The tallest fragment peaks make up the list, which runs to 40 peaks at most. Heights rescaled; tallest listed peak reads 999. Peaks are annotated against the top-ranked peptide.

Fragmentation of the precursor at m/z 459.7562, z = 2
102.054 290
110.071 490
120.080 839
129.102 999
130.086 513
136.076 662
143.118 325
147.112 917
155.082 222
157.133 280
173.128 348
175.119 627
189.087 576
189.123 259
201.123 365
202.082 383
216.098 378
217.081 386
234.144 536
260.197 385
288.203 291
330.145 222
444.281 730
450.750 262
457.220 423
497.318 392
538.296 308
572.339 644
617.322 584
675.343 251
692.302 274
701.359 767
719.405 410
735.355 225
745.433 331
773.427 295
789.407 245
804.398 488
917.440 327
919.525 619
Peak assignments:
y1 +K: 147.11
y2 +S: 234.14
y4 +PI: 444.28
y6 +GA: 572.34
y7 +F: 719.41
y1-H2O: 129.10
y1-NH3: 130.09
b3-NH3: 330.15
b5-H2O: 457.22
parent-H2O++: 450.75
Imm-F: 120.08
Proposed sequence: QAFGAPISK, probability 0.99
Molecular formula: C42H67N11O12 | Monoisotopic mass: 917.4971 Da | Error: +0.8 ppm | Backbone bonds with an ion: 5 of 8 | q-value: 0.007 | Source protein: Short-chain specific acyl-CoA dehydrogenase, mitochondrial (g.31389, A0A1B6FF77) | Order taken from the database: Q1-A2, G4-A5, P6-I7

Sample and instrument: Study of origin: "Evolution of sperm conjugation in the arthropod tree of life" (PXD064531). Conditions of this sample: organism: Cuerna striata; material: spermatostyles (pooled from several males); extract: SDS-PAGE gel slice, in-gel tryptic digest; fraction: gel slice 2. Digestion enzyme: trypsin. The experiment used Orbitrap Fusion Lumos as its mass spectrometer.